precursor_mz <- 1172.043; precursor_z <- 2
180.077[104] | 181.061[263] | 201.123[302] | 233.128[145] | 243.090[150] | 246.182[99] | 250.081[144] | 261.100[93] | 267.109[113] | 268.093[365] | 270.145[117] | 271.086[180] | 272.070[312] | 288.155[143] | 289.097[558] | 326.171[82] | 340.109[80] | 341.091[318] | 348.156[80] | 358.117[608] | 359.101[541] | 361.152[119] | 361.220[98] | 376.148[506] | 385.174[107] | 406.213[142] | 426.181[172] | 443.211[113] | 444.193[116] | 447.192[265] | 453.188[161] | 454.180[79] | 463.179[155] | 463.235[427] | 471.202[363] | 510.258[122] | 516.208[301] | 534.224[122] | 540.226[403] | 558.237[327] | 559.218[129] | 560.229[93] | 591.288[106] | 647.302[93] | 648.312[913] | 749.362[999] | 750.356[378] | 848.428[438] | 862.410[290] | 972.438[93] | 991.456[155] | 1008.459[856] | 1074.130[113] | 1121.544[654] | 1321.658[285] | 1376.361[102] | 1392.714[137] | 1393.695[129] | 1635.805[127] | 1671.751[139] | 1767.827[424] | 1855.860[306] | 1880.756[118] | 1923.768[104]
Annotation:
mz,ion
201.123,internal-SI
246.182,y2
261.100,a2
270.145,internal-SIS-H2O
271.086,b2-H2O
272.070,b2-NH3
288.155,internal-SIS
289.097,b2
348.156,internal-SPY
358.117,b3-H2O
359.101,b3-NH3
361.152,internal-C(+57.02)SI
376.148,internal-PYD
406.213,y3
463.179,internal-SPYD
463.235,y4
471.202,b4-H2O
558.237,b5-H2O
559.218,b5-NH3
591.288,y5
647.302,internal-PYDASL
648.312,y6
749.362,y7
848.428,y8
1008.459,y9
1121.544,y10
1321.658,y12
1392.714,y13
1767.827,y16
Top hit: QC(+57.02)SISPYDASLLC(+57.02)VTGQGC(+57.02)VK
Conf.: 0.99
Modifications: carbamidomethylation on C2, carbamidomethylation on C13 and carbamidomethylation on C19; Backbone bonds with an ion: 13 of 20; Source protein: Uncharacterized protein (LMXM_16_1550, E9AQW8); Position in protein: 168-188; Species: Leishmania mexicana; Neutral mass: 2342.071 Da; Order not shown by the fragments: Q1-C2, S3-S5, P6-D8, S10-L11, V20-K21

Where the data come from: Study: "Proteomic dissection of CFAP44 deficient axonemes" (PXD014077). The sample under study is from Leishmania mexicana MHOM/GT/2001/U1103. The sample: strain: MHOM/GT/2001/U1103 Cas9 T7; material: flagellar skeletons (axonemes) of promastigotes; genotype: parental (Cas9 T7); extract: detergent- and salt-insoluble flagellar skeleton fraction. Proteins were digested with trypsin. Precursors were fragmented using HCD; instrument: Q Exactive.